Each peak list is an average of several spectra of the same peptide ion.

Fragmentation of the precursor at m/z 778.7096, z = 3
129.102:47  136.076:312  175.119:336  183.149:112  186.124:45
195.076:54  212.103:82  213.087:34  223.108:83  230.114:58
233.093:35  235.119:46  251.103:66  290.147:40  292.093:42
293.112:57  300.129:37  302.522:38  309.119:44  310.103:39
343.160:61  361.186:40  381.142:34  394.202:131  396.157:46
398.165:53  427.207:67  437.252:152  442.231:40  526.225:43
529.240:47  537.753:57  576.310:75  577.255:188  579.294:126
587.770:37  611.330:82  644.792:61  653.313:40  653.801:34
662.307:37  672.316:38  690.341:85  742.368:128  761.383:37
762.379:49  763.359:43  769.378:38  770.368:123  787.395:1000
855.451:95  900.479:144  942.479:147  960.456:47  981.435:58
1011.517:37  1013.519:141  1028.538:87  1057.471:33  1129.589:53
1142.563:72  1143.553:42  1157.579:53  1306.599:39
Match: NPDAQPHSINMTQLPISEADR
ID confidence: high, 99%
Chemical formula: C97H156N30O35S; Calculated mass: 2333.1070 Da; Share of listed intensity explained: 56%; Bonds covered: 14 of 20
Identified fragments:
129.102:47[n/a]  136.076:312[n/a]  175.119:336[y1]  183.149:112[n/a]  186.124:45[n/a]
195.076:54[b2-NH3]  212.103:82[b2]  213.087:34[PD internal]  223.108:83[n/a]  230.114:58[TQ internal]
233.093:35[MT internal]  235.119:46[PH internal]  251.103:66[n/a]  290.147:40[y2]  292.093:42[n/a]
293.112:57[n/a]  300.129:37[n/a]  302.522:38[n/a]  309.119:44[b3-H2O]  310.103:39[b3-NH3]
343.160:61[n/a]  361.186:40[y3]  381.142:34[b4-NH3]  394.202:131[y7++]  396.157:46[n/a]
398.165:53[b4]  427.207:67[n/a]  437.252:152[n/a]  442.231:40[y8-NH3++]  526.225:43[b5]
529.240:47[b10-NH3++]  537.753:57[b10++]  576.310:75[n/a]  577.255:188[y5]  579.294:126[n/a]
587.770:37[n/a]  611.330:82[n/a]  644.792:61[b12-H2O++]  653.313:40[n/a]  653.801:34[b12++]
662.307:37[n/a]  672.316:38[n/a]  690.341:85[y6]  742.368:128[n/a]  761.383:37[n/a]
762.379:49[n/a]  763.359:43[n/a]  769.378:38[y7-H2O]  770.368:123[y7-NH3]  787.395:1000[y7]
855.451:95[n/a]  900.479:144[y8]  942.479:147[n/a]  960.456:47[b9]  981.435:58[n/a]
1011.517:37[y9-NH3]  1013.519:141[n/a]  1028.538:87[y9]  1057.471:33[b10-NH3]  1129.589:53[y10]
1142.563:72[n/a]  1143.553:42[n/a]  1157.579:53[n/a]  1306.599:39[b12]

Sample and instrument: Material from Escherichia coli was analysed. MS/MS fragmentation: HCD.